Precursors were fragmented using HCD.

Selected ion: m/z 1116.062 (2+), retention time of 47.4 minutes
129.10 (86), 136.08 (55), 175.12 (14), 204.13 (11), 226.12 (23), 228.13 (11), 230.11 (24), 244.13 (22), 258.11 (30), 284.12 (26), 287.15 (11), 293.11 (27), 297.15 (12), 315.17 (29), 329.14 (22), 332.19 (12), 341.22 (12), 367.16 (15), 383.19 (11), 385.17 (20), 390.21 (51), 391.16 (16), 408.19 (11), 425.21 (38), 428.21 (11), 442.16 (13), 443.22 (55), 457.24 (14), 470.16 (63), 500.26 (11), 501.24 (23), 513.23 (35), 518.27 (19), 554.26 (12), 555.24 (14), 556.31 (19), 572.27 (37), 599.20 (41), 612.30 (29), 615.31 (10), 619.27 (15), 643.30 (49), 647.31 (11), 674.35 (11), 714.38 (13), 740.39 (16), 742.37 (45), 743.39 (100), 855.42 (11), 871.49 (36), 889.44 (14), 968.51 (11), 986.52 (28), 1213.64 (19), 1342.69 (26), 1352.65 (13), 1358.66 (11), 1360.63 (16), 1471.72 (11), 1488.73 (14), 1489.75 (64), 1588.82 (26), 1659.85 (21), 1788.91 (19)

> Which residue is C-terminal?
L/I (leucine or isoleucine).

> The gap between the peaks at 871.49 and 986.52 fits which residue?
It works out to 115.03, which fits aspartate (D) (residue mass 115.03).

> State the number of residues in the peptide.
It contains 20 residues.

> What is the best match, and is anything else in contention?
ADKQEAVFENLDKPGETQVI - 0.99

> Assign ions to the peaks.
743.39 → y(7)
871.49 → y(8) +K
986.52 → y(9) +D
1213.64 → y(11) +NL
1342.69 → y(12) +E
1489.75 → y(13) +F
1588.82 → y(14) +V
1659.85 → y(15) +A
315.17 → b(3) +ADK
443.22 → b(4) +Q
572.27 → b(5) +E
643.30 → b(6) +A
742.37 → b(7) +V
889.44 → b(8) +F
1360.63 → b(12)
1488.73 → b(13) +K
341.22 → y(3)-H2O
968.51 → y(9)-H2O
297.15 → b(3)-H2O
425.21 → b(4)-H2O
554.26 → b(5)-H2O
555.24 → b(5)-NH3
615.31 → a(6)
714.38 → a(7)
228.13 → internal NL
230.11 → internal TQ
244.13 → internal DK
258.11 → internal QE
284.12 → internal PGE
329.14 → internal QEA
385.17 → internal PGET
391.16 → internal FEN
428.21 → internal QEAV
457.24 → internal KQEA
513.23 → internal PGETQ
612.30 → internal PGETQV

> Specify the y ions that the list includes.
y7, y8, y9, y11, y12, y13, y14 and y15.